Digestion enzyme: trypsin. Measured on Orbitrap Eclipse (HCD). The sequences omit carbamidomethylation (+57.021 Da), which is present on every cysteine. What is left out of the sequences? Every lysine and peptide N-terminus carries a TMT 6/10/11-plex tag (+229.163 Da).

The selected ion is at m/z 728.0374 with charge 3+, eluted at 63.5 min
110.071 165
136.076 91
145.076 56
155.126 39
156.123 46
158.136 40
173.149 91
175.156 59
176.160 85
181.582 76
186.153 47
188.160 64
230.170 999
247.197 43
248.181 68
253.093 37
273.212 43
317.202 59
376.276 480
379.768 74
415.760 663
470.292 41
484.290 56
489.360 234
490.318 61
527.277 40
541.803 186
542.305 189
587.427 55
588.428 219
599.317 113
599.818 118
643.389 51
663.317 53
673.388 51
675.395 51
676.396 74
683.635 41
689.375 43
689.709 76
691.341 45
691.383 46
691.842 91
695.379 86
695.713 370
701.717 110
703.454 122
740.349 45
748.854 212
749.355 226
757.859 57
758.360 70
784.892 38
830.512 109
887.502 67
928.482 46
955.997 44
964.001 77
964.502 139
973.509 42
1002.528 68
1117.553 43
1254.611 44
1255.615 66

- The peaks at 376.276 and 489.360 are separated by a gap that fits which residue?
  Gap of 113.084 observed, consistent with residue mass 113.084 for leucine or isoleucine (L/I).

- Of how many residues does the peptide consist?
  Length: 12 residues.

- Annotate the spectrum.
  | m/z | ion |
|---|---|
| 376.28 | y1 |
| 489.36 | y2 |
| 588.43 | y3 |
| 703.45 | y4 |
| 587.43 | b1 |
| 830.51 | b3 |
| 415.76 | b3 2+ |
| 484.29 | b4 2+ |
| 541.80 | b5 2+ |
| 599.32 | b6 2+ |
| 887.50 | y6-H3PO4 |
| 1002.53 | y7-H3PO4 |
| 1117.55 | y8-H3PO4 |
| 1254.61 | y9-H3PO4 |
| 749.36 | y11-H3PO4 2+ |
| 691.34 | b8-H3PO4 2+ |
| 748.85 | b9-H3PO4 2+ |
| 695.38 | precursor-H3PO4 3+ |
| 253.09 | internal DH |
| 110.07 | Imm-H |
| 230.17 | cleaved tag |
| 542.31 | b5 2+ M+1 |
| 599.82 | b6 2+ M+1 |
| 1255.62 | y9-H3PO4 M+1 |

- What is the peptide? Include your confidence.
  KQDHDDS[Phospho]DDVLK
Reliability: 0.99

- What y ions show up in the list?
  y1, y2, y3 and y4.